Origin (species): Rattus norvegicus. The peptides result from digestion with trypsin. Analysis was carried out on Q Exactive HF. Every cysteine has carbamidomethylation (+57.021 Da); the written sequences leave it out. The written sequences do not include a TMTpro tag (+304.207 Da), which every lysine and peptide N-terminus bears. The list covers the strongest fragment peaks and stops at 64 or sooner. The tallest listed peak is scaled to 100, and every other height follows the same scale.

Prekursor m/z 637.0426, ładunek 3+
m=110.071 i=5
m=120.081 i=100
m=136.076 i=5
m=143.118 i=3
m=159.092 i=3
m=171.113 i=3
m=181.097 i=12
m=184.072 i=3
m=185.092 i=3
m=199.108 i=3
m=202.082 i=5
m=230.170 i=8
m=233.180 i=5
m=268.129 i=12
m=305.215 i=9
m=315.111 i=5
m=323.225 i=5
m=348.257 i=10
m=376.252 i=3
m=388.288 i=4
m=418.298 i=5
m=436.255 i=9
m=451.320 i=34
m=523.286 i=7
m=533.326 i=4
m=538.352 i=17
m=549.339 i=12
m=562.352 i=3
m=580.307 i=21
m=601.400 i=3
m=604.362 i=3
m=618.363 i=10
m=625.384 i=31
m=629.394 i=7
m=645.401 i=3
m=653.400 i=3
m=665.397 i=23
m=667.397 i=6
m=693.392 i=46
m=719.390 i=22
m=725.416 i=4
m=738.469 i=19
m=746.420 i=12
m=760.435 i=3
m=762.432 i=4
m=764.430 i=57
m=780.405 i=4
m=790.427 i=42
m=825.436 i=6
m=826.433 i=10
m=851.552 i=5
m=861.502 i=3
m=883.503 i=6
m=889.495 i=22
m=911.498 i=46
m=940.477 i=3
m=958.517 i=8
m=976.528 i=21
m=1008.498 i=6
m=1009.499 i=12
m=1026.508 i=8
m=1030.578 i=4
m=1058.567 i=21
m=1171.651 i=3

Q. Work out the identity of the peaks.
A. 120.081 (imm. F) | 305.215 (tag ion) | 436.255 (b1) | 451.320 (y1) | 538.352 (y2) | 549.339 (b2) | 618.363 (b3-H2O) | 625.384 (y3) | 738.469 (y4) | 746.420 (b4-H2O) | 764.430 (b4) | 851.552 (y5) | 883.503 (a5) | 911.498 (b5) | 1030.578 (a6) | 1058.567 (b6) | 1171.651 (b7)

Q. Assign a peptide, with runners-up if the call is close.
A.
  MISQFFILSSK: 99%

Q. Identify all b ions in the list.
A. b1, b2, b4, b5, b6 and b7.

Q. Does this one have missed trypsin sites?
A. No missed sites.

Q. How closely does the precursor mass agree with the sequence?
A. Error in ppm: +1.0 (calculated m/z 637.0419).